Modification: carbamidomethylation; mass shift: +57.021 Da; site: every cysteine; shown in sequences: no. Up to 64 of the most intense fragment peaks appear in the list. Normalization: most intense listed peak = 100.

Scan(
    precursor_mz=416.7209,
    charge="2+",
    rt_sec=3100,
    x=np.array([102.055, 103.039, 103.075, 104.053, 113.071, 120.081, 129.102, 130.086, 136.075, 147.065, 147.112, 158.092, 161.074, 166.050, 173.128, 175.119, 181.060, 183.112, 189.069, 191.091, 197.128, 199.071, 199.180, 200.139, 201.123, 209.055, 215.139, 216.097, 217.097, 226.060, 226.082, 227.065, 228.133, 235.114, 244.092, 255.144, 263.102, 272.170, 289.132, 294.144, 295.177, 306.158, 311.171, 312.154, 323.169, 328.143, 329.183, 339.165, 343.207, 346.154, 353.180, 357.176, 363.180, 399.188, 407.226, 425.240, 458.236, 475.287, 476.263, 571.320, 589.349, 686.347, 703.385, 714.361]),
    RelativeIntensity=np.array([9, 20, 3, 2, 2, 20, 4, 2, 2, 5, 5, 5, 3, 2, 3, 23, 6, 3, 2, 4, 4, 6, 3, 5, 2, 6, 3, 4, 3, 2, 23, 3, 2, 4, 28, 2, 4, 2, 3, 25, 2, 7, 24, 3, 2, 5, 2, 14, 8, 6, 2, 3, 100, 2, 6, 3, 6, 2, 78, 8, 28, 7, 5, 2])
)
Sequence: ENILGMR (firm, 99%)
Modified residues: none
Elemental formula: C34H61N11O11S
Share of listed intensity explained: 61%
Cleavages seen: 6 of 6
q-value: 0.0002
Observed mass: 831.427 Da
What each peak is: 363.180 y3; 476.263 y4; 589.349 y5; 244.092 b2; 175.119 y1; 226.082 b2-H2O; 339.165 b3-H2O; 102.055 a1; 306.158 y2; 346.154 y3-NH3; 200.139 int(NI-CO); 158.092 y1-NH3; 703.385 y6; 216.097 a2; 161.074 int(GM-CO); 357.176 b3; 227.065 b2-NH3; 289.132 y2-NH3; 189.069 int(GM); 104.053 imm(M); 329.183 a3; 228.133 int(NI); 295.177 y5(2+)
Likely also present: FDLDAPR [z=2] - 263.102 b2; 272.170 y2; 343.207 y3; 458.236 y4; 571.320 y5; 686.347 y6

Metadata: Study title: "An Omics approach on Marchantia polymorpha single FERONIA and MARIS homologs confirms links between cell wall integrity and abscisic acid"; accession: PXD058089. The sample derives from Marchantia polymorpha. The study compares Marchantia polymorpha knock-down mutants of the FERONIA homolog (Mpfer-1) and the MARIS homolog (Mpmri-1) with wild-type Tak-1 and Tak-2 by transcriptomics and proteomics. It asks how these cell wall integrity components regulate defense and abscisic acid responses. Experimental condition: run type: fraction series; material: thallus with rhizoids; pooled conditions: Tak-1, Tak-2, Mpfer-1, Mpmri-1; extract: strong cation exchange fractionation; fraction: SCX fraction 6. Digestion: trypsin. Instrument used: Q Exactive Plus. Fragmentation used: HCD.